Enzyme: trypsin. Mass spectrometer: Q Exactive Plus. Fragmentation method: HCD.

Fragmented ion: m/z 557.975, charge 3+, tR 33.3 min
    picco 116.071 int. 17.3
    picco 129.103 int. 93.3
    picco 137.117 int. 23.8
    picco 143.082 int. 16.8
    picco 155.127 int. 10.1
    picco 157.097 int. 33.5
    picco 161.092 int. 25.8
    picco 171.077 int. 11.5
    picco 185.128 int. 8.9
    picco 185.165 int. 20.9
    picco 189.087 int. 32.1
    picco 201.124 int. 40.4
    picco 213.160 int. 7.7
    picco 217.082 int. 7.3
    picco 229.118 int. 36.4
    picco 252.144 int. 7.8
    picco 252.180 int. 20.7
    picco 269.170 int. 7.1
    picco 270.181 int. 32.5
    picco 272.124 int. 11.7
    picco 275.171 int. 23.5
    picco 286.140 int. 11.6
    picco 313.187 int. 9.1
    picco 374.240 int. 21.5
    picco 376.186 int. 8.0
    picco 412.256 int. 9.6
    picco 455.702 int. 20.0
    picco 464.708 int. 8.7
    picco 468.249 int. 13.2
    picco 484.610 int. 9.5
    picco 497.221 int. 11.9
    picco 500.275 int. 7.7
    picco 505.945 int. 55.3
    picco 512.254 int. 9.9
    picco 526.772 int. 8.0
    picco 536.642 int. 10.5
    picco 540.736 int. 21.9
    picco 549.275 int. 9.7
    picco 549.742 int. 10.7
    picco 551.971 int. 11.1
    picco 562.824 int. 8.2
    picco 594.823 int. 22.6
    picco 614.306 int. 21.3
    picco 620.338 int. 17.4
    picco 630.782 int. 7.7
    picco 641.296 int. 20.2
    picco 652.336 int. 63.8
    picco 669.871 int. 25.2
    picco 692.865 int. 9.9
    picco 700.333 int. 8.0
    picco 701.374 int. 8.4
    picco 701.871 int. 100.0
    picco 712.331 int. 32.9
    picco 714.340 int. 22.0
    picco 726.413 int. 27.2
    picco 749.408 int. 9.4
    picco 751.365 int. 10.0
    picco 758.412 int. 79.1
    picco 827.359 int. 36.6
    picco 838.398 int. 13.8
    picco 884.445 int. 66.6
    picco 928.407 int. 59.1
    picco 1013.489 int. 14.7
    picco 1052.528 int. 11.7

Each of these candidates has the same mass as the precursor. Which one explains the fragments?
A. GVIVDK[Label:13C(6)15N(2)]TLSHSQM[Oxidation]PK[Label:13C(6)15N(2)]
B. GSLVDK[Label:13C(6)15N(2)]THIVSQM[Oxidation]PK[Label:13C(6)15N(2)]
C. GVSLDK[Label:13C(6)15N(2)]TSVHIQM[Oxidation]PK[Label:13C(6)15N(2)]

A (GVIVDK[Label:13C(6)15N(2)]TLSHSQM[Oxidation]PK[Label:13C(6)15N(2)]). b and y ions with a match: 14 for A, 3 for B and 4 for C.

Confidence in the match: 99%
Matched peaks:
155.127 → y1
252.180 → y2
614.306 → y5
751.365 → y6
376.186 → y6^2+
838.398 → y7
1052.528 → y9
526.772 → y9^2+
594.823 → y10^2+
652.336 → y11^2+
701.871 → y12^2+
468.249 → y12^3+
758.412 → y13^2+
505.945 → y13^3+
157.097 → b2
270.181 → b3
137.117 → y1-H2O
562.824 → y10-CH4SO^2+
620.338 → y11-CH4SO^2+
669.871 → y12-CH4SO^2+
692.865 → y12-H2O^2+
726.413 → y13-CH4SO^2+
749.408 → y13-H2O^2+
129.103 → a2
536.642 → precursor-CH4SO^3+
551.971 → precursor-H2O^3+